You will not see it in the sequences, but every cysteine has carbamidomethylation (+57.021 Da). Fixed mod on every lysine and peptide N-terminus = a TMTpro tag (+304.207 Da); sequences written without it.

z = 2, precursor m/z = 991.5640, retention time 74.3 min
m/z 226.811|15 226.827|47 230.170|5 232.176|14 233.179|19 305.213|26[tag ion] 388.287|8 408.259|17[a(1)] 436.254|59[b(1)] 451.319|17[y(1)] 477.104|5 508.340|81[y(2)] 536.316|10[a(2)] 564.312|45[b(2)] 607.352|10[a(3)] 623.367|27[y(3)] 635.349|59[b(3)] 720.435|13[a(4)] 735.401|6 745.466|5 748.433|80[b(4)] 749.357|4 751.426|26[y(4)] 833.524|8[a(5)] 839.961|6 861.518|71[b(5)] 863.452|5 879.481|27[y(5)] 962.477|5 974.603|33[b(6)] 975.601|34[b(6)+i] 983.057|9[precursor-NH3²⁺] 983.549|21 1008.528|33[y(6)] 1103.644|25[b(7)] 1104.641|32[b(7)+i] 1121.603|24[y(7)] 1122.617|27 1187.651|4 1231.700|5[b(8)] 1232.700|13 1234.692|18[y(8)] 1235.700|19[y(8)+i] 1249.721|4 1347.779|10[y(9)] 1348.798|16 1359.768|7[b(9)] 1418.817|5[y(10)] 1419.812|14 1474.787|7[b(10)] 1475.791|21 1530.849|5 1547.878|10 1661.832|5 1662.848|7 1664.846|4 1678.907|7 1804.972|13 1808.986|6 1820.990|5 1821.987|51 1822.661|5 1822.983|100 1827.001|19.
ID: MQALLLEQQDGK
Estimated probability: 0.75
Alternatives: MQALILEQQDGK, probability 0.20

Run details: The digesting enzyme was trypsin. Spectrometer: Orbitrap Fusion Lumos.